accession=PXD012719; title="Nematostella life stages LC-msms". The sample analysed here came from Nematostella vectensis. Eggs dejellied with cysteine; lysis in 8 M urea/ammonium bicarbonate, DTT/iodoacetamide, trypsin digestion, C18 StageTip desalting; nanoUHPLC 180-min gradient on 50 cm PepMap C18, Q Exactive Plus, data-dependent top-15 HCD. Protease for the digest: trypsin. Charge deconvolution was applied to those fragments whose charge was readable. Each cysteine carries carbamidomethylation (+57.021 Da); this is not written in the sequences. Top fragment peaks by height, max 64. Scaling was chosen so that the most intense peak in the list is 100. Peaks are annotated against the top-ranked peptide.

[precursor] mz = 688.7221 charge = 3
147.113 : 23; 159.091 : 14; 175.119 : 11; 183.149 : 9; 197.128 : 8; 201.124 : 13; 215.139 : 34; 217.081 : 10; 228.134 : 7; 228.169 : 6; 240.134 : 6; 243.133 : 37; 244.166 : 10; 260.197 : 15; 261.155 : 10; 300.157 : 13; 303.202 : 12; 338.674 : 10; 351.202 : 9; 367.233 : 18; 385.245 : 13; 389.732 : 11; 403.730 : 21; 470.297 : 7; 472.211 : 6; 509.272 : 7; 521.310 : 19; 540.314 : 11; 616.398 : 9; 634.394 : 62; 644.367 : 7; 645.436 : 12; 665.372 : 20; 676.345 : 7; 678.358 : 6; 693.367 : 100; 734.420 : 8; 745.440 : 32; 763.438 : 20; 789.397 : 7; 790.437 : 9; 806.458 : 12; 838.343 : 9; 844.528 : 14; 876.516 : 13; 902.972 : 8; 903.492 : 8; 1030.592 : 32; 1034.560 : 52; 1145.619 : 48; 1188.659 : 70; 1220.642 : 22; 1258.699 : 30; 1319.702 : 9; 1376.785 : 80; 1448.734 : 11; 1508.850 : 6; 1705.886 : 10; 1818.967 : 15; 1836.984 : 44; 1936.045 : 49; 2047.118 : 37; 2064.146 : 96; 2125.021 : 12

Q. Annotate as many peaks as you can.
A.
y(1) 147.11
y(2) 260.20
y(5) 616.40
y(6) 745.44
y(8) 1030.59
y(9) 1145.62
y(10) 1258.70
y(12) 1508.85
y(13)++ 790.44
y(15) 1836.98
y(16) 1936.05
b(2) 228.17
b(6) 693.37
b(7) 806.46
b(7)++ 403.73
b(9) 1034.56
b(10) 1220.64
b(11) 1319.70
b(12) 1448.73
b(14) 1705.89
b(15)++ 902.97
y(4)-H2O 470.30
y(15)-H2O 1818.97
b(6)-NH3 676.35
b(6)-NH3++ 338.67
b(9)-NH3++ 509.27
a(6) 665.37
p 2064.15
immonium W 159.09

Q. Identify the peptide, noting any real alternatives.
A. {"KVEQAHIIDWVEKEVIK": "confident"}

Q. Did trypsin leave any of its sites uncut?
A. Yes; the enzyme missed 2, after K1 and K13.

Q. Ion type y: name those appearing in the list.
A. y1, y2, y5, y6, y8, y9, y10, y12, y13, y15 and y16.

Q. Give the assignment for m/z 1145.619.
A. The annotation at m/z 1145.619 is y(9), which stands for the last 9 residues (DWVEKEVIK), charge 1+.

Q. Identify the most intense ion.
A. m/z 693.367 is assigned as b(6), that is, the first 6 residues (KVEQAH), charge 1+.